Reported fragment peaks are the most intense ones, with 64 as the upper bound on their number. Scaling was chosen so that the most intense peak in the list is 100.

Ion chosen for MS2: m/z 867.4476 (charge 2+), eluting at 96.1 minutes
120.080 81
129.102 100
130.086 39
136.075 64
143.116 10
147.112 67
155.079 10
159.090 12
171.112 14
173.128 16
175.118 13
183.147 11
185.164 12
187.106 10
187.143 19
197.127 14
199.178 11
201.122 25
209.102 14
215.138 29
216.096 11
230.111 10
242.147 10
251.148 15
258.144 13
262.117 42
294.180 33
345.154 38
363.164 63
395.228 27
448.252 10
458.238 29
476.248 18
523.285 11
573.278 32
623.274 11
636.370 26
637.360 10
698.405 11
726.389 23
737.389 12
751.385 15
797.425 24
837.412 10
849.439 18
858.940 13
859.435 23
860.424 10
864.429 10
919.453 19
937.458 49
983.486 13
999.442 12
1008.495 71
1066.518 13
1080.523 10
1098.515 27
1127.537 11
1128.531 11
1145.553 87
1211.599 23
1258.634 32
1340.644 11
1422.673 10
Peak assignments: 120.080 = imm. F; 129.102 = y1-H2O; 130.086 = y1-NH3; 147.112 = y1; 187.143 = int. TL-CO; 197.127 = int. TL-H2O; 209.102 = int. HA; 215.138 = int. TL; 216.096 = int. NT; 230.111 = int. QT; 242.147 = int. LQ; 251.148 = int. LH; 262.117 = b2; 294.180 = y2; 345.154 = b3-H2O; 363.164 = b3; 395.228 = y3; 448.252 = a4; 458.238 = b4-H2O; 476.248 = b4; 523.285 = y4; 573.278 = y10++; 636.370 = y5; 726.389 = b6; 797.425 = b7; 919.453 = y8-H2O; 937.458 = y8; 983.486 = b9; 1008.495 = y9; 1098.515 = b10; 1127.537 = y10-H2O; 1128.531 = y10-NH3; 1145.553 = y10; 1211.599 = b11; 1258.634 = y11
What it could be:
#1 FNTLLHAADDLQTFK (prob. 70%)
#2 FNTLLHAADDIQTFK (prob. 30%)
Measured neutral mass: 1732.881 Da

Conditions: Experimental condition: organism: Homo sapiens; material: dental calculus (archaeological). The protein sample was treated with trypsin for digestion. Instrument = Q Exactive Plus; fragmentation = HCD.